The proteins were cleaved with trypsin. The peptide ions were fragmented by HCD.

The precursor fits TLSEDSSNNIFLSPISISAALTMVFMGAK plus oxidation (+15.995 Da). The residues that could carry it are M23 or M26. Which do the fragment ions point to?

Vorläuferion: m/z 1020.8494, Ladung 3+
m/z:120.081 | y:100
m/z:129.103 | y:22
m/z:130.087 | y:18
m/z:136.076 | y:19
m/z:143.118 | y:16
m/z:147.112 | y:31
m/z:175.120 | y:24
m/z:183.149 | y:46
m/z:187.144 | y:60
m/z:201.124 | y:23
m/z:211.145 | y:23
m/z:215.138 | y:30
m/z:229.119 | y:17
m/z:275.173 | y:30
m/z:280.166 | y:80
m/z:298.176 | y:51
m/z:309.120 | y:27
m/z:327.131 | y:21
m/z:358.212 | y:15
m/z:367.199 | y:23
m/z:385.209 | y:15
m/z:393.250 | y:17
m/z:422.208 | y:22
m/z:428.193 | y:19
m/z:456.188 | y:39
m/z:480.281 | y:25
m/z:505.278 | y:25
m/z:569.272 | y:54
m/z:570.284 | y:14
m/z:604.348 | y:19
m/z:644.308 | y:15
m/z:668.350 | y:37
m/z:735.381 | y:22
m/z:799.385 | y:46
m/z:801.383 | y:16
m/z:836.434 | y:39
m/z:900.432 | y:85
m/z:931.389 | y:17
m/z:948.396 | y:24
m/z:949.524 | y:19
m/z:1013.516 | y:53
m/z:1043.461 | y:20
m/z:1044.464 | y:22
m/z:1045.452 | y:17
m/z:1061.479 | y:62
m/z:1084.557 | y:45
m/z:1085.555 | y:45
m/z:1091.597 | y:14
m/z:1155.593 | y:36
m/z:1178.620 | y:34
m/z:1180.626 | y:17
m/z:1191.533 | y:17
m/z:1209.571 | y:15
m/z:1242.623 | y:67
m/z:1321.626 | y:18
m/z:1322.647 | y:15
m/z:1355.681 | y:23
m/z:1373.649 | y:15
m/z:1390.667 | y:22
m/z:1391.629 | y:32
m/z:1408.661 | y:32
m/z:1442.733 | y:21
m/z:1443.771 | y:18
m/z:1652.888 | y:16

M26 is the site: TLSEDSSNNIFLSPISISAALTMVFM(ox)GAK. M26, not M23, is consistent with y4 at 422.208, y5 at 569.272 and y6 at 668.350.

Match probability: 99%
Peak identities:
120.081 → Imm-F
900.432 → y8
280.166 → int. LSP-H2O
1242.623 → y12
1061.479 → b10
187.144 → a2
569.272 → y5
1013.516 → y9
298.176 → int. LSP
183.149 → int. PI-CO
799.385 → y7
1085.555 → y10 isotope
1084.557 → y10
836.434 → y8-CH4SO
668.350 → y6
1155.593 → y11
1178.620 → y12-CH4SO
1408.661 → b13
1391.629 → b13-NH3
147.112 → y1
275.173 → y3
215.138 → b2
505.278 → y5-CH4SO
948.396 → b9
1355.681 → y13
201.124 → y2-NH3
211.145 → int. PI
129.103 → y1-H2O
1044.464 → b10-NH3
422.208 → y4
1390.667 → b13-H2O
1442.733 → y14
1043.461 → b10-H2O
949.524 → y9-CH4SO
604.348 → y6-CH4SO
1321.626 → b12
130.087 → y1-NH3
1191.533 → b11-NH3
1652.888 → y16
385.209 → int. SPIS
1091.597 → y11-CH4SO